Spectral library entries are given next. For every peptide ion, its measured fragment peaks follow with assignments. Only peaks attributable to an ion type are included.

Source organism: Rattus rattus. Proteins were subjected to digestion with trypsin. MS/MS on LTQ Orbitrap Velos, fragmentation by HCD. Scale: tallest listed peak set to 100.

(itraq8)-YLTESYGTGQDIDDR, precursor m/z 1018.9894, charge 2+
290.146 = 100.00% y2
175.119 = 83.40% y1
468.272 = 63.87% b1
440.278 = 31.18% a1
518.257 = 22.08% y4
136.076 = 16.09% immonium Y
273.119 = 15.31% y2-17
158.092 = 15.21% y1-17
581.357 = 11.63% b2
305.209 = 9.69% intact tag
301.114 = 9.25% internal GQD
388.147 = 6.44% y3-17
405.173 = 6.00% y3
553.361 = 5.95% a2
112.087 = 5.83% immonium R-17
664.394 = 5.53% b3-18
231.098 = 5.37% internal TE
186.087 = 4.11% internal GQ
976.434 = 3.89% y9
159.076 = 3.79% internal GT
244.093 = 3.79% internal QD
402.162 = 3.74% internal TGQD
811.448 = 3.73% b4
818.365 = 3.40% y7
213.087 = 3.39% internal TE-18
633.284 = 3.33% y5
157.108 = 3.14% y1-18
616.258 = 3.14% y5-17
682.405 = 3.02% b3
272.136 = 2.62% y2-18
Probability: 99%

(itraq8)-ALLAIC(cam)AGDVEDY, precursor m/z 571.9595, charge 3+
673.450 = 100.00% b4
602.415 = 77.34% b3
786.536 = 64.08% b5
489.331 = 60.13% b2
376.246 = 49.42% b1
136.076 = 46.19% immonium Y
182.081 = 42.67% y1
404.124 = 40.12% internal C(cam)AGD
133.043 = 21.15% immonium C(cam)
1190.650 = 16.19% b9 isotope
297.108 = 14.79% y2
946.567 = 13.58% b6
1189.653 = 13.52% b9
244.092 = 10.63% internal AGD
102.055 = 9.74% immonium E
344.148 = 9.61% internal DVE
289.096 = 8.29% internal C(cam)AG
928.332 = 8.02% y8
461.337 = 7.88% a2
574.420 = 7.12% a3
272.123 = 6.60% internal GDV
758.545 = 4.91% a5
279.096 = 4.55% y2-18
343.160 = 4.31% internal AGDV
Probability: 99%

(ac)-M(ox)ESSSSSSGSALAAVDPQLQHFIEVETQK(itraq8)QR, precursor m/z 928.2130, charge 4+
190.053 = 100.00% b1
1093.606 = 75.00% y6
1093.102 = 47.43% y15^2+
319.096 = 22.20% b2
226.119 = 20.74% internal PQ
729.071 = 20.59% y15^3+
406.128 = 14.29% b3
859.976 = 14.03% y11^2+
255.098 = 11.58% b2-64
980.548 = 10.95% y13^2+
1321.733 = 10.43% y8
1192.693 = 9.43% y7
791.449 = 8.97% y10^2+
924.504 = 8.76% y12^2+ isotope
964.576 = 8.74% y5
475.148 = 8.55% b4-18
256.166 = 7.65% internal ALA
162.059 = 7.61% a1
915.501 = 7.55% y12-17^2+
1084.595 = 6.71% y15-17^2+
1235.655 = 6.64% y18^2+
1434.813 = 6.56% y9
185.128 = 6.48% internal AL
467.267 = 6.24% internal PQLQ
751.390 = 6.13% internal PQLQHF
388.119 = 6.09% b3-18
915.992 = 5.96% y12-17^2+ isotope
924.002 = 5.89% y12^2+
339.201 = 5.30% internal PQL
1271.173 = 5.15% y19^2+
175.119 = 5.13% y1
199.071 = 4.94% internal ES-18
604.323 = 4.90% internal PQLQH
110.072 = 4.68% immonium H
596.852 = 4.65% y7^2+
217.081 = 4.55% internal ES
1150.608 = 4.52% y16^2+
717.923 = 4.51% y9^2+
341.145 = 4.40% internal DPQ
Probability: 99%